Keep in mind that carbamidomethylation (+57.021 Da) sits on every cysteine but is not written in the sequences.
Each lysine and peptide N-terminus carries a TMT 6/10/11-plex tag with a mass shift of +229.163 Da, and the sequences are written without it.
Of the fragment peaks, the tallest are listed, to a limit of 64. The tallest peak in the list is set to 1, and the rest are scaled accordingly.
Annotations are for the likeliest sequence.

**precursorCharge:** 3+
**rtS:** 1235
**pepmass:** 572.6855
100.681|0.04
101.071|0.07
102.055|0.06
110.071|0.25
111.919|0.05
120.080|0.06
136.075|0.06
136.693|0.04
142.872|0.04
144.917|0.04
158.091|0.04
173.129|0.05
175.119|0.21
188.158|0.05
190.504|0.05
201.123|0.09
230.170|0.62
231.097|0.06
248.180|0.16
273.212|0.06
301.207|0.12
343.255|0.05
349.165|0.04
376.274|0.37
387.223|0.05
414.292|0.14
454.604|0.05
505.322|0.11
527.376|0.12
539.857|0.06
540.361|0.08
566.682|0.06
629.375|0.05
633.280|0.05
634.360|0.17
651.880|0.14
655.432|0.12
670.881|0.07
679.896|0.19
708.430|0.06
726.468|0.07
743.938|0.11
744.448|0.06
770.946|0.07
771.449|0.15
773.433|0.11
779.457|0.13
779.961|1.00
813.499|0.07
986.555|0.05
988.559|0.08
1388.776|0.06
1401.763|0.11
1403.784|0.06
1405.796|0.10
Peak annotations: y1+ at 376.274 | y2+ at 505.322 | y3+ at 634.360 | y9++ at 651.880 | y10++ at 708.430 | b1+ at 301.207 | b2+ at 414.292 | b3+ at 527.376 | b4+ at 655.432 | b5+ at 726.468 | b6+ at 813.499 | b10++ at 670.881 | y4-NH3+ at 773.433 | y4-NH3++ at 387.223 | a1+ at 273.212 | prec-H2O+++ at 566.682 | immonium Q at 101.071 | immonium E at 102.055 | tag ion at 230.170
Sequence: AILQASLREEK
Certainty: very strong, 99%
Theoretical neutral mass: 1715.0347 Da | Precursor error: -0.0 ppm | Intensity explained: 40% | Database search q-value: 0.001 | From protein: Aminoacyl tRNA synthetase complex interacting multifunctional protein 1 (AIMP1, A0A8V0XU23) | Location: 69-79 | Species: Gallus gallus | Order taken from the database: L7-R8

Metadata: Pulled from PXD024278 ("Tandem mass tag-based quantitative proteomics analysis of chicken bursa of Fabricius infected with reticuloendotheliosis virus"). The specimen is from Gallus gallus. Sample details: strain: specific-pathogen-free chicken; material: bursa of Fabricius; fraction: 8. The sample was digested using trypsin. Spectra were recorded on Q Exactive Plus using HCD fragmentation.